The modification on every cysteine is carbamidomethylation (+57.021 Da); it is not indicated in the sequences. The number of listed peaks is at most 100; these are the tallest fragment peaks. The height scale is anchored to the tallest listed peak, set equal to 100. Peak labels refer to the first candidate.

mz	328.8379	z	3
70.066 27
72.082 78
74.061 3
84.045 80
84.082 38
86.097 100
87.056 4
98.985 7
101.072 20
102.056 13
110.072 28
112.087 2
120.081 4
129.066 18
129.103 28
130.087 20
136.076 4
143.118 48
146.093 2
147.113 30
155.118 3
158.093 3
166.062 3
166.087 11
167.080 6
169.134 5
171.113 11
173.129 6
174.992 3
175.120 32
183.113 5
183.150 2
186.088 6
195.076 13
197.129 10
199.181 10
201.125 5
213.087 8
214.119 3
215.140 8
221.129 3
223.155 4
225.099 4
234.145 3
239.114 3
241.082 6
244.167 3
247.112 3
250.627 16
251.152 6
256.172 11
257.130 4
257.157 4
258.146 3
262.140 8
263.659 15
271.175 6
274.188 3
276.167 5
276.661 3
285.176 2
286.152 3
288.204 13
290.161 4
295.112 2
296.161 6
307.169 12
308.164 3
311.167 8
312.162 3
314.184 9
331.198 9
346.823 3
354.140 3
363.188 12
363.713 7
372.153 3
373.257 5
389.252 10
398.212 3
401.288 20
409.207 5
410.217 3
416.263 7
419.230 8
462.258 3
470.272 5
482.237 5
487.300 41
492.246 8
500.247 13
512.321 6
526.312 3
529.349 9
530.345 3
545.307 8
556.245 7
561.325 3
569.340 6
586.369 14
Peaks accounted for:
- 74.06: y1 2+
- 84.05: immonium E-H2O
- 84.08: immonium K-NH3
- 86.10: immonium L/I
- 102.06: a1
- 110.07: immonium H
- 129.10: y1-H2O
- 130.09: y1-NH3
- 147.11: y1
- 241.08: b2-H2O
- 250.63: y4 2+
- 258.15: y2-H2O
- 307.17: y5 2+
- 354.14: internal HSE
- 363.19: y3
- 363.71: y6 2+
- 419.23: y7-H2O 2+
- 482.24: y4-H2O
- 500.25: y4
Best match: EELLHSEK
ID confidence: 0.99
Elemental formula: C42H69N11O16; Precursor mass error: -0.5 ppm; Share of listed intensity explained: 38%; Bonds covered: 5 of 7; Neutral mass: 983.492 Da; Order not fixed by the main ion series: S6-E7

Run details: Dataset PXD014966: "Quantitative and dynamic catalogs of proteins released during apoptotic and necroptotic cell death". The sample derives from Homo sapiens. The sample: time: 1 h; method: label-free. The digest was prepared with trypsin. MS/MS fragmentation: HCD.